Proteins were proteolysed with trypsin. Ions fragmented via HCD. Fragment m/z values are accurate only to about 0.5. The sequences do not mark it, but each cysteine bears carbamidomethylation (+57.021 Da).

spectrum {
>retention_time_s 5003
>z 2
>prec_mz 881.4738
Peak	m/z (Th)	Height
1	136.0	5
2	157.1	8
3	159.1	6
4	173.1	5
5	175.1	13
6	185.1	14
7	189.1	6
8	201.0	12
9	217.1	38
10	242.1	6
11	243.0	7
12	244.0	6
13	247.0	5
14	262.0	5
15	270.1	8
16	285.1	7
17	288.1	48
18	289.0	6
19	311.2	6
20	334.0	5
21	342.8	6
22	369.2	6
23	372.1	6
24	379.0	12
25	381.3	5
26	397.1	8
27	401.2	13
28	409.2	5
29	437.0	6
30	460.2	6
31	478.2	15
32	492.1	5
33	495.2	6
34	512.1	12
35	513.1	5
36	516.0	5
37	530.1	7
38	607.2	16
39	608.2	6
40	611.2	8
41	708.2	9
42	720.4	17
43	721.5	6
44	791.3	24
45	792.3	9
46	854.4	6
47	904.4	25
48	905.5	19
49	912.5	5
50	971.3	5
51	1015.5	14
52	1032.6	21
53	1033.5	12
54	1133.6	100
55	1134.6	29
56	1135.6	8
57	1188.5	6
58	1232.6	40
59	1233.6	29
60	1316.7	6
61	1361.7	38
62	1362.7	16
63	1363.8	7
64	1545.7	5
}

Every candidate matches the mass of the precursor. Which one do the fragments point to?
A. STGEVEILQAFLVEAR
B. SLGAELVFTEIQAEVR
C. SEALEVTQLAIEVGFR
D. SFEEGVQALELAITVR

It is C, SEALEVTQLAIEVGFR.

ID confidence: 0.99
Labelled peaks: 157.1 = y1-H2O, 175.1 = y1, 189.1 = a2, 217.1 = b2, 270.1 = b3-H2O, 288.1 = b3, 379.0 = y3, 401.2 = b4, 460.2 = y4-H2O, 478.2 = y4, 512.1 = b5-H2O, 513.1 = b5-H2O isotope, 530.1 = b5, 607.2 = y5, 608.2 = y5 isotope, 611.2 = b6-H2O, 720.4 = y6, 721.5 = y6 isotope, 791.3 = y7, 792.3 = y7 isotope, 904.4 = y8, 971.3 = b9, 1015.5 = y9-NH3, 1032.6 = y9, 1033.5 = y9 isotope, 1133.6 = y10, 1134.6 = y10 isotope, 1232.6 = y11, 1233.6 = y11 isotope, 1361.7 = y12, 1362.7 = y12 isotope, 1545.7 = y14